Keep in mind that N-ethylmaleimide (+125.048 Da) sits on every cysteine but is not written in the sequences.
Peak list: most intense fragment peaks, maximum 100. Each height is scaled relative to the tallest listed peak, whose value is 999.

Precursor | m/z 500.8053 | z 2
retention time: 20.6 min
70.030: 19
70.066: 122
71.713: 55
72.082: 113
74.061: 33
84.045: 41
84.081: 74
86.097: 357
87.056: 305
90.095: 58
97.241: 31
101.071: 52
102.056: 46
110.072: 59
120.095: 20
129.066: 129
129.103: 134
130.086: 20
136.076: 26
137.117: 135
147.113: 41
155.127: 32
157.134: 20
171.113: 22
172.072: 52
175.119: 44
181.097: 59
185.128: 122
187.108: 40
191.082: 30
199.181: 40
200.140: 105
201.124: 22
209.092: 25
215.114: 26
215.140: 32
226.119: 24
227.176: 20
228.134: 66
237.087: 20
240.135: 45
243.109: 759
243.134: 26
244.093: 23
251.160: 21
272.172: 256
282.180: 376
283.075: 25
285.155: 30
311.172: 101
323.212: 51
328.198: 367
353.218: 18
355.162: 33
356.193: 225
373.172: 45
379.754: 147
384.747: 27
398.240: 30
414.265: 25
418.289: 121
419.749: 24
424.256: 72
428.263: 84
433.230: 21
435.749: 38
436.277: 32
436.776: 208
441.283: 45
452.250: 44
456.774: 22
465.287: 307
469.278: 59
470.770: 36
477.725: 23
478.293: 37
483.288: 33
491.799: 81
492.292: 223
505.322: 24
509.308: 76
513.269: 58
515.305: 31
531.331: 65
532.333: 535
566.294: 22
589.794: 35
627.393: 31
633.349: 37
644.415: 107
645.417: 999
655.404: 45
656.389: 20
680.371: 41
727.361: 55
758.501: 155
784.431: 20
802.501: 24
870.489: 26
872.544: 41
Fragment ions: 185.128 y1 +R(+10.01), 282.180 y2 +P, 418.289 y3 +K(+8.01), 532.333 y4 +N, 645.417 y5 +L, 323.212 y5++, 758.501 y6 +I, 379.754 y6++, 872.544 y7 +N, 436.776 y7++, 465.287 y8++ +G, 129.066 b2 +AG, 243.109 b3 +N, 356.193 b4 +I, 469.278 b5 +L, 515.305 y4-NH3, 428.263 y7-NH3++, 456.774 y8-NH3++, 452.250 b5-NH3, 566.294 b6-NH3, 101.071 a2, 215.114 a3, 328.198 a4, 441.283 a5, 491.799 precursor-H2O++, 492.292 precursor-NH3++, 172.072 internal GN, 199.181 internal IL-CO, 200.140 internal NI-CO, 227.176 internal IL, 228.134 internal NI, 251.160 internal NK(+8.01), 285.155 internal GNI, 398.240 internal GNIL, 70.066 imm(P), 86.097 imm(L/I), 87.056 imm(N)
Best match: AGNILNK(+8.01)PR(+10.01)
Est. probability: 0.99
Molecular formula: C30[13C]12H75N9[15N]6O12 | Mass error: +1.6 ppm | Matched intensity: 69% | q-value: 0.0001 | From protein: Coronin (coro, A0A0B4KEJ7) | Location: 415-423 | Precursor neutral mass: 999.596 Da | Order taken from the database: none

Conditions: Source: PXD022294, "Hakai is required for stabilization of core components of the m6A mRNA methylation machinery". Derived from Drosophila melanogaster. Conditions of this sample: strain: S2R+; material: cells; silac mix: Hakai knockdown (heavy) vs lacZ control knockdown (light), forward. Proteolysis was carried out with trypsin. Run on Q Exactive Plus, fragmented with HCD.